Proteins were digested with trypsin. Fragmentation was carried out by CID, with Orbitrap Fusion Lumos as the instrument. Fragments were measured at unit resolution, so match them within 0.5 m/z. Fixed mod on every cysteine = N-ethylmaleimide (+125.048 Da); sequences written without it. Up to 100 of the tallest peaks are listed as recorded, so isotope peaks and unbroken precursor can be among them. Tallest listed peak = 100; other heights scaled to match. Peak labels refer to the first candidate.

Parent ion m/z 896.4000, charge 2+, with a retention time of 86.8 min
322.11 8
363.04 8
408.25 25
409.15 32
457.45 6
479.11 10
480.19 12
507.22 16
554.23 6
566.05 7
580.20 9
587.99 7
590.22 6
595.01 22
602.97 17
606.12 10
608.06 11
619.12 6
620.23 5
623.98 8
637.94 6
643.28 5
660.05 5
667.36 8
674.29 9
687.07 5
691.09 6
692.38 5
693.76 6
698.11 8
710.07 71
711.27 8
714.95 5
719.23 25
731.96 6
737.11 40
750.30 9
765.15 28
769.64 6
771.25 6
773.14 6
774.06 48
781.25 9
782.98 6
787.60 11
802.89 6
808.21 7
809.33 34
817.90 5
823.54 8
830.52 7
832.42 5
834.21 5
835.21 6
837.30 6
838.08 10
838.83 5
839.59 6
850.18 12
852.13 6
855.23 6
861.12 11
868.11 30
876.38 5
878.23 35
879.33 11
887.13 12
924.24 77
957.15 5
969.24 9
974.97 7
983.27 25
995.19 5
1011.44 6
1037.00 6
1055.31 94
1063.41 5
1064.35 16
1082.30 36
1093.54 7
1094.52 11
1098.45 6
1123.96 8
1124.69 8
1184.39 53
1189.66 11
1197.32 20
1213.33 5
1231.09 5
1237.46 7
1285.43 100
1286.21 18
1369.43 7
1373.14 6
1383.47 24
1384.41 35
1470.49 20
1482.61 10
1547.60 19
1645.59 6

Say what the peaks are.
322.11 [y2] | 408.25 [b3] | 409.15 [y3] | 479.11 [a4] | 480.19 [y4] | 507.22 [b4] | 580.20 [a5] | 590.22 [b5-H2O] | 595.01 [y5] | 608.06 [b5] | 643.28 [y11 2+] | 710.07 [y6] | 719.23 [b6-H2O] | 737.11 [b6] | 774.06 [y13 2+] | 809.33 [y7] | 850.18 [b7-H2O] | 868.11 [b7] | 887.13 [precursor-H2O 2+] | 924.24 [y8] | 983.27 [b8] | 1055.31 [y9] | 1064.35 [b9-H2O] | 1082.30 [b9] | 1184.39 [y10] | 1197.32 [b10] | 1285.43 [y11] | 1383.47 [b12] | 1384.41 [y12] | 1470.49 [b13] | 1547.60 [y13]

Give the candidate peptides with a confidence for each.
MIYVTEMDVDDASFR (99%)

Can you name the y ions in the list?
y2, y3, y4, y5, y6, y7, y8, y9, y10, y11, y12 and y13.